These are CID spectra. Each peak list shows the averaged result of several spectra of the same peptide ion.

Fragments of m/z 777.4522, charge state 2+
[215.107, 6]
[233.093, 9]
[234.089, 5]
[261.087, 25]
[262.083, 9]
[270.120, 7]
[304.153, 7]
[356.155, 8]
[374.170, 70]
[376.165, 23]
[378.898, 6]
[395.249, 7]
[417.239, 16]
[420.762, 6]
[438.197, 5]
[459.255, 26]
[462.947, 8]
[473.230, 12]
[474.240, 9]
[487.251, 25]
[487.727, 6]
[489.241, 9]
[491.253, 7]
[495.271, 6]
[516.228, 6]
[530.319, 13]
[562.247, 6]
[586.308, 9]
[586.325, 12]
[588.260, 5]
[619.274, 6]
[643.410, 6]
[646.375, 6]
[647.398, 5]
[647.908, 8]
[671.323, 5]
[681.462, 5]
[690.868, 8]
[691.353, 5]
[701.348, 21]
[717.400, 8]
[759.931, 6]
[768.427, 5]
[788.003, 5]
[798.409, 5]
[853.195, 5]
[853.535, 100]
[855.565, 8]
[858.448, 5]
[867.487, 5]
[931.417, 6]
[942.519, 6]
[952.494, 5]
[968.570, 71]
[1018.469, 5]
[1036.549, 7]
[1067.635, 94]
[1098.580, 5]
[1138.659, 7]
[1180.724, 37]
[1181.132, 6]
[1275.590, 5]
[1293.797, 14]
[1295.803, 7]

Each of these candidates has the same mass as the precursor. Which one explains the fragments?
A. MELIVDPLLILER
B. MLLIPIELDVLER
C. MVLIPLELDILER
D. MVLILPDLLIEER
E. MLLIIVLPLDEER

Final answer: A, MELIVDPLLILER. For the b and y ions, the match counts are 16 for A, 3 for B, 3 for C, 1 for D and 1 for E.

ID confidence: almost certain, 99%
What each peak is:
233.093,a2
261.087,b2
304.153,y2
356.155,b3-H2O
374.170,b3
417.239,y3
459.255,a4
487.251,b4
530.319,y4
586.325,b5
643.410,y5
647.398,y11 2+
647.908,y11 2+ M+1
701.348,b6
768.427,p-H2O 2+
798.409,b7
853.535,y7
968.570,y8
1067.635,y9
1180.724,y10
1293.797,y11